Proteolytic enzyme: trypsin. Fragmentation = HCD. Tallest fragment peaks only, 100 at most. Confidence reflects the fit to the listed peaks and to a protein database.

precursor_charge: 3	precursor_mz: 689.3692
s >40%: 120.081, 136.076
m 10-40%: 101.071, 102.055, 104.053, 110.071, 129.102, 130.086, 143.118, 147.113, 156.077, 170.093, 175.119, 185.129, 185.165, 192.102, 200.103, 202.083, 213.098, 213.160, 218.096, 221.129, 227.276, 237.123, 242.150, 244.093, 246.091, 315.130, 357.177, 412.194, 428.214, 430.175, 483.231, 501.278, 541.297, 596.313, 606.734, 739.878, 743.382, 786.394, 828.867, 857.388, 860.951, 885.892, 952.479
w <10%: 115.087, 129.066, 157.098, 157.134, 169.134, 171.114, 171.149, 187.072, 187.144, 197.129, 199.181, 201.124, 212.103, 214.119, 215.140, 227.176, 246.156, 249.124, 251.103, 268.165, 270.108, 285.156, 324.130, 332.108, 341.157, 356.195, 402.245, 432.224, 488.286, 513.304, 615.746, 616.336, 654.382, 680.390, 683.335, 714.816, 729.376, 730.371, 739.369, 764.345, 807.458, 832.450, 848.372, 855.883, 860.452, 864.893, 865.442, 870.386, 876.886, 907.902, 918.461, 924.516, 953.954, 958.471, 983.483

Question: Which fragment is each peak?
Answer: y1 (156.077); y2 (213.098); y3 (341.157); y4 (412.194); y5 (483.231); y6 (596.313); y7 (743.382); y9 (958.471); b2 (185.129); b4 (428.214); b5 (541.297); b6 (654.382); b10 (924.516); y3-NH3 (324.130); a2 (157.134); a5 (513.304); Q immonium (101.071); H immonium (110.071); F immonium (120.081)

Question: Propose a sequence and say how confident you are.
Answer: IADQLIVGGGIANTFIAAQGH - 0.90

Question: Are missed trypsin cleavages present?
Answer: No site was missed.